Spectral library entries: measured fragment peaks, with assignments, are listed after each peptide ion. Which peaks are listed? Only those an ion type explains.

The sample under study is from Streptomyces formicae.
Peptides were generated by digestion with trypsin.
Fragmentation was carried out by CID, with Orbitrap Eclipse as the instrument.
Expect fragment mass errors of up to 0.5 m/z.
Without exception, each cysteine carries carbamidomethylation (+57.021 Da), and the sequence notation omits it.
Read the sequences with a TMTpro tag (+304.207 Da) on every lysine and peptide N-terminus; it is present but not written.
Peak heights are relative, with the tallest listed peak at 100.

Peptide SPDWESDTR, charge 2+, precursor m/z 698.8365
276.14 (39) y2
392.21 (13) b1
478.19 (10) y4
604.34 (47) b3
605.36 (3) b3 M+1
689.78 (15) prec-H2O++
790.38 (4) b4
793.36 (43) y6
919.40 (16) b5
1005.42 (18) y8
1006.42 (4) b6
1103.39 (5) b7-H2O
1121.49 (100) b7
1122.53 (11) b7 M+1
1222.45 (3) b8
Assignment confidence: 99%